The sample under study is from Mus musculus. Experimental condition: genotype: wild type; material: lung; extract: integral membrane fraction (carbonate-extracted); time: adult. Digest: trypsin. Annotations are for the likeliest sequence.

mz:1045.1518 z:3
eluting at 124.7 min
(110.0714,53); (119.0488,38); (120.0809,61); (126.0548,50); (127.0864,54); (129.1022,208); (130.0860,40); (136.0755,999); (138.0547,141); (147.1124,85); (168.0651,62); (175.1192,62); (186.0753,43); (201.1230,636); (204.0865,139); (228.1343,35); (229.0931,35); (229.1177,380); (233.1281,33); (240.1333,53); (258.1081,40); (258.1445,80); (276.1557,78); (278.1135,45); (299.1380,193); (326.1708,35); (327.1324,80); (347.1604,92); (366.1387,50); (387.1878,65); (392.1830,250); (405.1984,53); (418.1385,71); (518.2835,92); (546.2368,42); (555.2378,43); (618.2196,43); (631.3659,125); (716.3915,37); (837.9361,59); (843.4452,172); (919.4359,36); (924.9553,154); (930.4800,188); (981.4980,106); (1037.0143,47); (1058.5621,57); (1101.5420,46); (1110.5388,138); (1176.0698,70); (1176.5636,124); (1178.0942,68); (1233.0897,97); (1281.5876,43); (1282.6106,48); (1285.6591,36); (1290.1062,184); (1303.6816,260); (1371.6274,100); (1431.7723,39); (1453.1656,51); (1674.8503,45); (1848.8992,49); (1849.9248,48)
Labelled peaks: 147.1124: y1 | 276.1557: y2 | 405.1984: y3 | 518.2835: y4 | 631.3659: y5 | 843.4452: y7 | 930.4800: y8 | 1303.6816: y11 | 1431.7723: y12 | 716.3915: y12 2+ | 1674.8503: y15 | 837.9361: y15 2+ | 1848.8992: y16 | 924.9553: y16 2+ | 981.4980: y17 2+ | 1110.5388: y19 2+ | 1176.0698: y20 2+ | 1233.0897: y21 2+ | 1290.1062: y22 2+ | 1371.6274: y23 2+ | 1453.1656: y24 2+ | 229.1177: b2 | 392.1830: b3 | 555.2378: b4 | 129.1022: y1-H2O | 130.0860: y1-NH3 | 258.1445: y2-H2O | 387.1878: y3-H2O | 1285.6591: y11-H2O | 1037.0143: y18-H2O 2+ | 1101.5420: y19-H2O 2+ | 1281.5876: y22-NH3 2+ | 201.1230: a2 | 229.0931: internal NN | 278.1135: internal YN | 299.1380: internal YY-CO | 326.1708: internal PDI | 327.1324: internal YY | 418.1385: internal C(+71.04)GGE | 136.0755: immonium Y | 1176.5636: y20 2+ 13C
Candidate peptides:
#1 DIYYNNMEEIC(+71.04)GGEKPYLSPDILEEK: 0.90
PTMs: propionamide on C11
Error: +0.9 ppm
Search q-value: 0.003
Protein match: Atlastin-3 (Atl3, Q91YH5)
Species: Mus musculus
Precursor neutral mass: 3132.434 Da